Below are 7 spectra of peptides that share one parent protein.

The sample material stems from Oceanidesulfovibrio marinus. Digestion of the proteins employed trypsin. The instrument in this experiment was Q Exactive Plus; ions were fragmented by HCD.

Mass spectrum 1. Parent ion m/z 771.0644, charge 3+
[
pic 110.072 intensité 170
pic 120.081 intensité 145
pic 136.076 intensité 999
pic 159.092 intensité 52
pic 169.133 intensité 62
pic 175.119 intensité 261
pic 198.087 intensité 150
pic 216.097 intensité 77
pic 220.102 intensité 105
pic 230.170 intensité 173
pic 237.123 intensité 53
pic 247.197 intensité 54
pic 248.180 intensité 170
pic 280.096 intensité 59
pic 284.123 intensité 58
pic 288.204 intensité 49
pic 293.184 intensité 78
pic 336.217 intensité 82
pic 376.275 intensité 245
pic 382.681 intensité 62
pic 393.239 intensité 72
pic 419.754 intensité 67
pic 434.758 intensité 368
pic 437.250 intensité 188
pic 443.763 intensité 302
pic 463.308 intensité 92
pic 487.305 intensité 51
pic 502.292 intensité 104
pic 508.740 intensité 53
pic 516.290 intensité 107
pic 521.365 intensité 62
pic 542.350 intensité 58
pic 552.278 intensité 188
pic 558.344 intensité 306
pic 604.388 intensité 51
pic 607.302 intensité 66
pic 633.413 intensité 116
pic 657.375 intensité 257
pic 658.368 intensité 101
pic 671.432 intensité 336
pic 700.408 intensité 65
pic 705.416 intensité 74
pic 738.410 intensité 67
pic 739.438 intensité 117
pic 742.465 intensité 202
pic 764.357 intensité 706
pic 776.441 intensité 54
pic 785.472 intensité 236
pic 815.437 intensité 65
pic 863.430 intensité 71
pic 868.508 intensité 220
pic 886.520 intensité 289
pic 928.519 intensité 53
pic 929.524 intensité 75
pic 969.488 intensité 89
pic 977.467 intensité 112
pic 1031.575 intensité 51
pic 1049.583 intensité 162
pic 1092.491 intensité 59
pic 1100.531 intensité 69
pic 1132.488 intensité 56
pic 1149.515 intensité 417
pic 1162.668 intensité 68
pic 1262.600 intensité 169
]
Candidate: [TMT6plex]-GLSAINTYIGDNVPDDYVR
Estimated probability: 0.99
Fragment assignments:
136.076 → imm(Y)
764.357 → y6
1149.515 → y10
671.432 → b5
558.344 → b4
886.520 → b7
175.119 → y1
785.472 → b6
868.508 → b7-H2O
437.250 → y3
552.278 → y4
230.170 → cleaved tag
1262.600 → y11
1049.583 → b8
198.087 → int(NT-H2O)
977.467 → y8
216.097 → int(NT)
863.430 → y7
1162.668 → b9
382.681 → y6^2
1092.491 → y9
1132.488 → y10-NH3
1031.575 → b8-H2O
487.305 → b3

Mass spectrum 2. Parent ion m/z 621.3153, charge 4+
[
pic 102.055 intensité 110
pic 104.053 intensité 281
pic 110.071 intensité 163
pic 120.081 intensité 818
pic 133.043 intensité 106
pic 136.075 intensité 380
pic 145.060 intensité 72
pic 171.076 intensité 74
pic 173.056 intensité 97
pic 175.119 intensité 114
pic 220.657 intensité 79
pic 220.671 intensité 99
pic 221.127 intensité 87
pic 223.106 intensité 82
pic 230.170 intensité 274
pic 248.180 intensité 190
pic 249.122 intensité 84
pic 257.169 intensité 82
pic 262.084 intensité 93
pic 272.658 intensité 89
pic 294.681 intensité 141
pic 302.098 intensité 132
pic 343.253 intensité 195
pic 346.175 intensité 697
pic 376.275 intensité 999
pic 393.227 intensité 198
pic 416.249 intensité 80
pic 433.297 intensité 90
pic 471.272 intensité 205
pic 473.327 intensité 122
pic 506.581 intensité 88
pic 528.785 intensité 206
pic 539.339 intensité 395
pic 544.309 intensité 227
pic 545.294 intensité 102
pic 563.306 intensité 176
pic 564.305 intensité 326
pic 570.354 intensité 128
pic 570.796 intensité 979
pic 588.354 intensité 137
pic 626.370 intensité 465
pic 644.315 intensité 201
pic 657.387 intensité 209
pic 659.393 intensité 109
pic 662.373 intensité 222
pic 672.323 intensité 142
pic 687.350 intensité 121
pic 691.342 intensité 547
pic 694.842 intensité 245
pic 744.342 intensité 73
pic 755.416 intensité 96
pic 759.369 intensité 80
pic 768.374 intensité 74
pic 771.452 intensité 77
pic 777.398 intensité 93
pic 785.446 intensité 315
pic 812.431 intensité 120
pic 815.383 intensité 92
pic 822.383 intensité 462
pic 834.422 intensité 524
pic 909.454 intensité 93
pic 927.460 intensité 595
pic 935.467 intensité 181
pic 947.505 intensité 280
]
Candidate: [TMT6plex]-MTTVN[Deamidated]GLFTC[Carbamidomethyl]ADGVGASGHK[TMT6plex]
Estimated probability: 0.99
Fragment assignments:
376.275 → y1
120.081 → imm(F)
834.422 → b6
564.305 → y10^2
785.446 → y6
104.053 → imm(M)
947.505 → b7
230.170 → cleaved tag
694.842 → y12^2
662.373 → b4
657.387 → y4
528.785 → y9^2
471.272 → y8^2
644.315 → y11^2
393.227 → y6^2
563.306 → b3
110.071 → imm(H)
570.354 → y3
133.043 → imm(C(cam))
545.294 → b3-H2O
173.056 → int(N[Deamidated]G)
777.398 → b5
262.084 → int(TC[Carbamidomethyl])
221.127 → int(FT-CO)
249.122 → int(FT)
257.169 → y2^2
759.369 → y13-H2O^2
768.374 → y13^2
145.060 → int(SG)

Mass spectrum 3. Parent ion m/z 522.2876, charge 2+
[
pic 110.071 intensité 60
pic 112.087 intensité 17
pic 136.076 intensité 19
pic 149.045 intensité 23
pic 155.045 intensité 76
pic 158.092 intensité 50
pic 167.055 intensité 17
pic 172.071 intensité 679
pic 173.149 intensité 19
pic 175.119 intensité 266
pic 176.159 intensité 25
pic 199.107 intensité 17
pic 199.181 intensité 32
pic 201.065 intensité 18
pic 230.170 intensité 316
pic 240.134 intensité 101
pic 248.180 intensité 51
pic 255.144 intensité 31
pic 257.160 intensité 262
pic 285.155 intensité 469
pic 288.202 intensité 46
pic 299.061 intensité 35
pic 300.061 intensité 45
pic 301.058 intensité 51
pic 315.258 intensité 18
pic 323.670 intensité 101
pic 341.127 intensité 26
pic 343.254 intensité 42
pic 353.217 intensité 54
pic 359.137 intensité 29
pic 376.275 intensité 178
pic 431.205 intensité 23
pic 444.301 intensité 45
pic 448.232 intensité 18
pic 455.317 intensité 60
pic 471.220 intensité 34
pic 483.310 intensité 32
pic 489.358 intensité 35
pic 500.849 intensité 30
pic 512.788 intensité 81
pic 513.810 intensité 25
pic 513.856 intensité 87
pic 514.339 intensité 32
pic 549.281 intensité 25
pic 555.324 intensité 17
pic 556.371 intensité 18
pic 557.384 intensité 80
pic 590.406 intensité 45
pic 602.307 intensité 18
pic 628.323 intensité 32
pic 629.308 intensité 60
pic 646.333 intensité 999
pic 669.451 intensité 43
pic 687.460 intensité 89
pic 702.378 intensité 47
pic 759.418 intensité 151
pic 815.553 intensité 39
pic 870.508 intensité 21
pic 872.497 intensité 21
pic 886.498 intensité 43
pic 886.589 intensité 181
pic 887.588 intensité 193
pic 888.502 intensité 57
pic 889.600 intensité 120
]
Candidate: GNIIPTC[Carbamidomethyl]LR
Estimated probability: 0.99
Fragment assignments:
646.333 → y5
172.071 → b2
285.155 → b3
175.119 → y1
257.160 → a3
759.418 → y6
323.670 → y5^2
155.045 → b2-NH3
629.308 → y5-NH3
158.092 → y1-NH3
288.202 → y2
628.323 → y5-H2O
359.137 → int(PTC[Carbamidomethyl])
341.127 → int(PTC[Carbamidomethyl]-H2O)
549.281 → y4
431.205 → y3-NH3
872.497 → y7
448.232 → y3
199.107 → int(PT)
112.087 → imm(R-NH3)

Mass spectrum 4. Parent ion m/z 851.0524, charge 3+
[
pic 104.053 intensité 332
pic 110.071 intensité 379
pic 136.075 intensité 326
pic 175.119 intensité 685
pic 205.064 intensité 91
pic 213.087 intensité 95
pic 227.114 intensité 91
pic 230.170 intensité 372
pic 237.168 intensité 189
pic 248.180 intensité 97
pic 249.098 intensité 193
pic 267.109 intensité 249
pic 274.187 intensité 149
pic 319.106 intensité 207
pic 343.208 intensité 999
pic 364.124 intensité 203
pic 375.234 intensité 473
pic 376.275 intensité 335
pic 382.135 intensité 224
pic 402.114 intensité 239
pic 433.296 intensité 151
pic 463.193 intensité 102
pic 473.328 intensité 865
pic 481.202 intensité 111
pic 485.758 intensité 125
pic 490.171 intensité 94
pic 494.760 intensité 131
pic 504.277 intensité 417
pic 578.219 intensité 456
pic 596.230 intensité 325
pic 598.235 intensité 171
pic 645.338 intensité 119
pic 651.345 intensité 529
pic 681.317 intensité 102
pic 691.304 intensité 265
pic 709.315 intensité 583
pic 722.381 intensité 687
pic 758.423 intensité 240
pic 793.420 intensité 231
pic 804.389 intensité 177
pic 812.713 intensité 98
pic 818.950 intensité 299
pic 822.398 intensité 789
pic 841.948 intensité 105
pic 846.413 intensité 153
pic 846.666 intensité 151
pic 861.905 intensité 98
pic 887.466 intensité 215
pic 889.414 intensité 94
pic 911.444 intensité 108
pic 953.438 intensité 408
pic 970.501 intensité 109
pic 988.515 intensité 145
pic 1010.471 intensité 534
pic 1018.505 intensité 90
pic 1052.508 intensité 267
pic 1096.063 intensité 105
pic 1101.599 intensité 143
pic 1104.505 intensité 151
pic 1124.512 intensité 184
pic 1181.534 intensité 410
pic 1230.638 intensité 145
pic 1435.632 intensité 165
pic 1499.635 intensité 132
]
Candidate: EHDVDILMVGGGM[Oxidation]GNC[Carbamidomethyl]GAAFETVR
Estimated probability: 0.99
Fragment assignments:
822.398 → b7
722.381 → y6
175.119 → y1
709.315 → b6
1010.471 → y9
651.345 → y5
375.234 → y3
578.219 → b5-H2O
504.277 → y4
1181.534 → y11
953.438 → b8
110.071 → imm(H)
104.053 → imm(M)
596.230 → b5
1052.508 → b9
691.304 → b6-H2O
267.109 → b2
793.420 → y7
382.135 → b3
319.106 → int(M[Oxidation]GN)
364.124 → b3-H2O
249.098 → b2-H2O
1124.512 → y10
804.389 → b7-H2O
1435.632 → y15-CH4SO
274.187 → y2
1499.635 → y15
481.202 → b4
463.193 → b4-H2O
681.317 → a6
205.064 → int(GM[Oxidation])

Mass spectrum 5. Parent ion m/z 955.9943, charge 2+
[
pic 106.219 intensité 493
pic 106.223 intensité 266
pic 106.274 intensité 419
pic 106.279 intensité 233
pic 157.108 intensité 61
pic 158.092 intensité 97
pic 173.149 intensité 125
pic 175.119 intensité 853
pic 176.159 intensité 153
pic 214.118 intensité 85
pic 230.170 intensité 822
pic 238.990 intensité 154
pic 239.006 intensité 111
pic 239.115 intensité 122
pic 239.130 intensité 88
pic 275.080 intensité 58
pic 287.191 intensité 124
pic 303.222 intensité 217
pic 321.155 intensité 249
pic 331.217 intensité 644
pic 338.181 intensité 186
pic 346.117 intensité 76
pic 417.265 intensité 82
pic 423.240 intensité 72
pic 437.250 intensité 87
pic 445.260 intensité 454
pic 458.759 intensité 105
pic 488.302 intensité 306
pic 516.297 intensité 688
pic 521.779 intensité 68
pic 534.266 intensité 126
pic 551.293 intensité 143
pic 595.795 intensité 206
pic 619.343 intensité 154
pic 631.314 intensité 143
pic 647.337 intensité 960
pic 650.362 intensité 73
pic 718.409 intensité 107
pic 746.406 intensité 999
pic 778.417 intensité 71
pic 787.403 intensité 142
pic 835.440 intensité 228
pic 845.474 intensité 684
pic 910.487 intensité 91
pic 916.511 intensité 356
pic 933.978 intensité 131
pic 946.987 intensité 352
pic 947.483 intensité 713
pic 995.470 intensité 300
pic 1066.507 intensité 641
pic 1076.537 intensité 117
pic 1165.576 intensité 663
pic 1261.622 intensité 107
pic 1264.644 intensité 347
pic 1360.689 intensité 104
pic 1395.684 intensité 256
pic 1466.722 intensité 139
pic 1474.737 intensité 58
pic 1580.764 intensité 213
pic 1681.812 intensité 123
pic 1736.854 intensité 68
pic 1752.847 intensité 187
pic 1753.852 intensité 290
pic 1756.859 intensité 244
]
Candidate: [TMT6plex]-TNAMVVAC[Carbamidomethyl]GGAVNVYR
Estimated probability: 0.99
Fragment assignments:
746.406 → b5
647.337 → b4
175.119 → y1
230.170 → cleaved tag
947.483 → prec-NH3^2
516.297 → b3
845.474 → b6
1165.576 → y11
331.217 → b1
1066.507 → y10
445.260 → b2
916.511 → b7
946.987 → prec-H2O^2
1264.644 → y12
488.302 → a3
995.470 → y9
1395.684 → y13
321.155 → y2-NH3
835.440 → y8
303.222 → a1
1580.764 → y15
338.181 → y2
619.343 → a4
551.293 → y4
1466.722 → y14
534.266 → y4-NH3
1076.537 → b8
718.409 → a5
1261.622 → b11
1360.689 → b12
158.092 → y1-NH3
437.250 → y3
214.118 → int(VN)
417.265 → a2
346.117 → int(AC[Carbamidomethyl]GG)
650.362 → y5
778.417 → y7
1736.854 → b15
157.108 → y1-H2O
275.080 → int(C[Carbamidomethyl]GG)
1474.737 → b13

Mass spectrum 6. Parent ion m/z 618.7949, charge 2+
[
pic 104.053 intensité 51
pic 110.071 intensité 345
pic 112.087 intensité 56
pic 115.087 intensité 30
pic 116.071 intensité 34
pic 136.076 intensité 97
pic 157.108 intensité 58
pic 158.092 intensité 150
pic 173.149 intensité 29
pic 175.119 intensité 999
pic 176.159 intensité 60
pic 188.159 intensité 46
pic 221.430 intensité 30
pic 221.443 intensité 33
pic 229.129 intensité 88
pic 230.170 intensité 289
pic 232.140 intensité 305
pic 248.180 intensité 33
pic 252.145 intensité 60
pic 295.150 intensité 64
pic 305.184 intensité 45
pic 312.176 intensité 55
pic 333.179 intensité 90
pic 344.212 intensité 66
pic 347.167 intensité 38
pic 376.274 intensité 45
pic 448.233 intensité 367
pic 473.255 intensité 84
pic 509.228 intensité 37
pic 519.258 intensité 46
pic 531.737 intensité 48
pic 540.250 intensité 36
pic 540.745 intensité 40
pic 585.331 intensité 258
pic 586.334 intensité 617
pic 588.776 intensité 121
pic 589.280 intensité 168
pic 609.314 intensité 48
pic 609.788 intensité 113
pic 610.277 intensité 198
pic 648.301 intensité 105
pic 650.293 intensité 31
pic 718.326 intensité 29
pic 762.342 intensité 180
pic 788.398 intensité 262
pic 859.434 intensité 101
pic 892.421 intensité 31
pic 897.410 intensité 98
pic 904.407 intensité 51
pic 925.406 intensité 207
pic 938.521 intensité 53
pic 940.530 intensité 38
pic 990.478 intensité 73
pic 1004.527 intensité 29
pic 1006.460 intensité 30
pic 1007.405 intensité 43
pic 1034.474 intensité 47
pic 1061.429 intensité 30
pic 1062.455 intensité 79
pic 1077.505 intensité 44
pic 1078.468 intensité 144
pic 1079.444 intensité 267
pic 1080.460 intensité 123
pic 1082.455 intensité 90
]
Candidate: [TMT6plex]-CWENYHR
Estimated probability: 0.98
Fragment assignments:
175.119 → y1
110.071 → imm(H)
230.170 → cleaved tag
925.406 → b5
610.277 → prec-NH3^2
762.342 → b4
589.280 → y4
158.092 → y1-NH3
609.788 → prec-H2O^2
648.301 → b3
897.410 → a5
136.076 → imm(Y)
333.179 → b1
1062.455 → b6
157.108 → y1-H2O
112.087 → imm(R-NH3)
312.176 → y2
904.407 → y6
531.737 → b6^2
1034.474 → a6
519.258 → b2
305.184 → a1
718.326 → y5

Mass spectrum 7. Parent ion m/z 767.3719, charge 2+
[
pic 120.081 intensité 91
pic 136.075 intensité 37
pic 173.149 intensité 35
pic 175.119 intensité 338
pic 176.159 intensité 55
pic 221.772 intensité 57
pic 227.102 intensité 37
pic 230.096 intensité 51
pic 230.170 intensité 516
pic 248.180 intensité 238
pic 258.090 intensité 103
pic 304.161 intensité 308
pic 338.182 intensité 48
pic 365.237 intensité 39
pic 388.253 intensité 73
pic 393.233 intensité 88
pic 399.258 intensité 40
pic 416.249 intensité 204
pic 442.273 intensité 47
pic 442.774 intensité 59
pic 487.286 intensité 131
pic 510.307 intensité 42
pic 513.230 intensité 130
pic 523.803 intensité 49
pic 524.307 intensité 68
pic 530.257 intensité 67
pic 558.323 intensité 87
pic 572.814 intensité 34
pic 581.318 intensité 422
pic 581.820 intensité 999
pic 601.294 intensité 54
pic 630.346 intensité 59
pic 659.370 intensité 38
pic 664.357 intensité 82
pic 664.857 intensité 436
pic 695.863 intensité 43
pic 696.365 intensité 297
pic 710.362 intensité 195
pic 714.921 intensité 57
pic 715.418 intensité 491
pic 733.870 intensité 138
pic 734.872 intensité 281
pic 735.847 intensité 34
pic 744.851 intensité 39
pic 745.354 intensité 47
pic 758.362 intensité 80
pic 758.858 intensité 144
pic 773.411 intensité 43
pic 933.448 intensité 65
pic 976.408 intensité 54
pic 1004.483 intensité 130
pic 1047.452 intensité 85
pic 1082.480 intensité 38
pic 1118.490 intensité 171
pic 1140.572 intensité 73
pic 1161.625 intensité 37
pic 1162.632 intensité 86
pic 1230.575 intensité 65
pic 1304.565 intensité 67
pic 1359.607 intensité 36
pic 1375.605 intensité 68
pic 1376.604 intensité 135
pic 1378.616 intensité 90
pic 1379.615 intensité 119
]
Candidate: [TMT6plex]-WAATNC[Carbamidomethyl]APEER
Estimated probability: 0.99
Fragment assignments:
230.170 → cleaved tag
175.119 → y1
304.161 → y2
416.249 → b1
1118.490 → y10
758.858 → prec-NH3^2
487.286 → b2
513.230 → y4-NH3
1004.483 → b7
558.323 → b3
1047.452 → y9
758.362 → prec-H2O^2
388.253 → a1
530.257 → y4
1230.575 → b9
933.448 → b6
601.294 → y5
976.408 → y8
773.411 → b5
659.370 → b4
1359.607 → b10

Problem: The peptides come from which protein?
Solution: Adenylyl-sulfate reductase subunit alpha (DQK91_00230, A0A6P1ZPA3).

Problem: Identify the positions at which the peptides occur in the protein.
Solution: EHDVDILMVGGGMGNCGAAFETVR (22-45), GLSAINTYIGDNVPDDYVR (73-91), TNAMVVACGGAVNVYR (224-239), GNIIPTCLR (328-336), WAATNCAPEER (393-403), MTTVNGLFTCADGVGASGHK (451-470), CWENYHR (594-600).

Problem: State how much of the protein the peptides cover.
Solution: 106 of 664 residues; coverage 16%.